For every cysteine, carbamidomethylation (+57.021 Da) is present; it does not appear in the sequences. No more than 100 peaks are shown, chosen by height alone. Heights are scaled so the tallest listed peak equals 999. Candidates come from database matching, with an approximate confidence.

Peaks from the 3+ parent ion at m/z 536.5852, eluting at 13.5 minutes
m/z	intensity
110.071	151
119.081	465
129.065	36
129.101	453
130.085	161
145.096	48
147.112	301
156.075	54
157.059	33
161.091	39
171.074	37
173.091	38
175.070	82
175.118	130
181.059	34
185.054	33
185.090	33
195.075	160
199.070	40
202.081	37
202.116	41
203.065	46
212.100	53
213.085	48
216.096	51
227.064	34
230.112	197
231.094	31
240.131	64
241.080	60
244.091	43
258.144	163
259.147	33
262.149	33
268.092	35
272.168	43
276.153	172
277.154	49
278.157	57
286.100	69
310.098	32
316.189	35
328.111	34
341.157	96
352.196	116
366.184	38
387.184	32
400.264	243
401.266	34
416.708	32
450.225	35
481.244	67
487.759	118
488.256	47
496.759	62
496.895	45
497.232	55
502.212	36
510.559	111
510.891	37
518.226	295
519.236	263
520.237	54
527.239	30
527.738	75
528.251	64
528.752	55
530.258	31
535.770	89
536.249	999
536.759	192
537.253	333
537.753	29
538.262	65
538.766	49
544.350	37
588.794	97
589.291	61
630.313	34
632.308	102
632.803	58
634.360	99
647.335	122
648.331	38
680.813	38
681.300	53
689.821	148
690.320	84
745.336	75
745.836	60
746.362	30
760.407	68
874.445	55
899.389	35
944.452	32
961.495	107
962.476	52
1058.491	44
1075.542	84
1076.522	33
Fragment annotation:
y1	147.112
y2	276.153
y4	519.236
y5	647.335
y6	760.407
y7	874.445
y8	961.495
y8^2	481.244
y9	1075.542
y10^2	588.794
y11^2	632.308
y12^2	689.821
b2	230.112
y1-18	129.101
y1-17	130.085
y2-18	258.144
y3-18	387.184
y4-17	502.212
y5-17	630.313
y8-17	944.452
y9-17	1058.491
y12-18^2	680.813
y12-17^2	681.300
y13-17^2	745.336
b2-18	212.100
b2-17	213.085
b3-17	328.111
a2	202.116
y2-18 iso1	259.147
y2 iso1	277.154
y4 iso1	520.237
y10^2 iso1	589.291
y12^2 iso1	690.320
y13-17^2 iso1	745.836
Best match: TQDSTNSNLKNEEK
Match probability: 0.99
Could also be: n/a
Modified residues: none
Calculated mass: 1606.7435 Da
Precursor mass error: -6.0 ppm
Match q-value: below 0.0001
Precursor neutral mass: 1606.734 Da
Order taken from the database: T1-Q2, N11-E12

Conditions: Digestion protease: trypsin. Instrument used: Orbitrap Exploris 480. Fragmentation used: HCD.